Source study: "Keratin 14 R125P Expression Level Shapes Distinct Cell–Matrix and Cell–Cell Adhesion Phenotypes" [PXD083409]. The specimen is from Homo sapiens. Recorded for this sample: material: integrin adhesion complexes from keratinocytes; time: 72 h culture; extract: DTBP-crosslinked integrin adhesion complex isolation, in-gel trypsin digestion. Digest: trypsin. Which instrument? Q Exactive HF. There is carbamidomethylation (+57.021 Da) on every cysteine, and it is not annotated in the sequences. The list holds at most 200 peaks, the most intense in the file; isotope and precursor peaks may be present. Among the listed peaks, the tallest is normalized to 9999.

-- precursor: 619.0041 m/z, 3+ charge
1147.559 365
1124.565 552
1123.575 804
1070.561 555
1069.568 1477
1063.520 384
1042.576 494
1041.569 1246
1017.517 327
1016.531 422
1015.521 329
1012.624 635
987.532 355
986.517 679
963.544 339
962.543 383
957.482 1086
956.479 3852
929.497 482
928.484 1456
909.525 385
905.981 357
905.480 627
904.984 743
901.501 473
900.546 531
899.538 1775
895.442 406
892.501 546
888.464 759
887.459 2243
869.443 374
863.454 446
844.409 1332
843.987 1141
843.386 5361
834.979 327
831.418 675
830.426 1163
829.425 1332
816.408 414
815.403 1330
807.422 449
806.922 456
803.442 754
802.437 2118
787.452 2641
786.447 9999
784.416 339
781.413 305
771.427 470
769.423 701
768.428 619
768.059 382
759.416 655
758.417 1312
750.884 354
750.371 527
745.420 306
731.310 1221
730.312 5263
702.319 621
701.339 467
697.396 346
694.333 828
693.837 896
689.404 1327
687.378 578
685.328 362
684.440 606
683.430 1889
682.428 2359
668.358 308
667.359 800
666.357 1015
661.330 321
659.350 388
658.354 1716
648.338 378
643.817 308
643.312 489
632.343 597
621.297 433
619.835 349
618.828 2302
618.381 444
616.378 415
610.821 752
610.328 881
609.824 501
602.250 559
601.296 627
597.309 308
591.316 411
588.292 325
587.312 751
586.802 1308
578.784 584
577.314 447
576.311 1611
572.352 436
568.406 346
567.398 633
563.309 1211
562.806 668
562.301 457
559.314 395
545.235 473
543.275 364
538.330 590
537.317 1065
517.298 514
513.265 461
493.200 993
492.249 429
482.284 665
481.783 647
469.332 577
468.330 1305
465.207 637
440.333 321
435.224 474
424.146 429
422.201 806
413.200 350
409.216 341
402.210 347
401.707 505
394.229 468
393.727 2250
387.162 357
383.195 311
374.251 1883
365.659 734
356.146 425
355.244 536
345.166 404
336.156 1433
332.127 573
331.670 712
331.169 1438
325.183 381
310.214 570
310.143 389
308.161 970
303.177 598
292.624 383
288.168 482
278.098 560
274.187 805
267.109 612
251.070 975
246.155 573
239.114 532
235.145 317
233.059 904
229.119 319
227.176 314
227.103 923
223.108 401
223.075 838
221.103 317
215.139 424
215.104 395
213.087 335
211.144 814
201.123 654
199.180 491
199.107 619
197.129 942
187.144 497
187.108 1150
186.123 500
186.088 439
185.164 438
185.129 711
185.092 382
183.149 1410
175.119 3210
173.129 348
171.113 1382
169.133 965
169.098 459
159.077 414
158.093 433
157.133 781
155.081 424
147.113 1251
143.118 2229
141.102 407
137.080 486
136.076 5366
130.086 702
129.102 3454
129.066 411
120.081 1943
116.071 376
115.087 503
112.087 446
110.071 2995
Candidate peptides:
1. RDDGTGQLLLPLSDARK [0.99]
Molecular formula: C78H135N25O27
Calculated monoisotopic mass: 1853.9959 Da
Bond coverage: 10 of 16
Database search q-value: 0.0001
Source protein: Plectin (PLEC, Q15149)
Protein positions: 4003-4019
Precursor neutral mass: 1853.990 Da
Matched peaks:
112.09: imm R-NH3
129.10: y1-H2O
130.09: y1-NH3
147.11: y1
292.62: b6-H2O^2+
365.66: b7^2+
374.25: y3
387.16: b3
393.73: y7^2+
394.23: y7^2+ isotope
413.20: b8-H2O^2+
422.20: b8^2+
545.24: b5
576.31: y5
577.31: y5 isotope
602.25: b6
702.32: a7
730.31: b7
731.31: b7 isotope
768.43: y7-H2O
769.42: y7-NH3
786.45: y7
787.45: y7 isotope
815.40: a8
816.41: a8 isotope
843.39: b8
899.54: y8
900.55: y8 isotope
928.48: a9
956.48: b9
957.48: b9 isotope
1012.62: y9
1041.57: a10
1042.58: a10 isotope
1069.57: b10